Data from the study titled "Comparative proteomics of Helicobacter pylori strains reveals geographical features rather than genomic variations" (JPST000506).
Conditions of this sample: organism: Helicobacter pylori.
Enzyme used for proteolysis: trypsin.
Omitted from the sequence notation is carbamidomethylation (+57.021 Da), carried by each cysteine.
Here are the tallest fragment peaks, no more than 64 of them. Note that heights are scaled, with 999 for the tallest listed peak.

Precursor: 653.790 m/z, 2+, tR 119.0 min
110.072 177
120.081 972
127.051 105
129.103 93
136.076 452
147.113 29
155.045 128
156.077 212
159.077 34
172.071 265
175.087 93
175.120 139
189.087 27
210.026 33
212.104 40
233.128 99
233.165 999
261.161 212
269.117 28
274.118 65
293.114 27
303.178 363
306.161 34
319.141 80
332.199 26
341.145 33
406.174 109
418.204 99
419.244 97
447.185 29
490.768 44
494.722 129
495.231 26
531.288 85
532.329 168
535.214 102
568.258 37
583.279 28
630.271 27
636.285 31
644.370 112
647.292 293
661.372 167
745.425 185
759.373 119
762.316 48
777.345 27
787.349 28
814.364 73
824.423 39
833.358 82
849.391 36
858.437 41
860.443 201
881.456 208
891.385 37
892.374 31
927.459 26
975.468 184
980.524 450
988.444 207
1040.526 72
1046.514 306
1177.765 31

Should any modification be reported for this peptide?
No, nothing to report.

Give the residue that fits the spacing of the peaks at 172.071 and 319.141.
A difference of 147.070 is observed; it matches phenylalanine (F), residue mass 147.068.

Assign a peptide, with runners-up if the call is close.
GNFPNELESYH (99%)

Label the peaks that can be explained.
110.072 imm. H
120.081 imm. F
136.076 imm. Y
155.045 b2-NH3+
156.077 y1+
172.071 b2+
319.141 b3+
341.145 int. PNE
406.174 y3+
494.722 y8++
535.214 y4+
568.258 y9++
777.345 y6+
891.385 y7+
988.444 b9+

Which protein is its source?
3-methyl-2-oxobutanoate hydroxymethyltransferase (panB, O25698, Helicobacter pylori), residues 260 to 270.

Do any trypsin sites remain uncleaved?
Zero.

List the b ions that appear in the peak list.
b2, b3 and b9.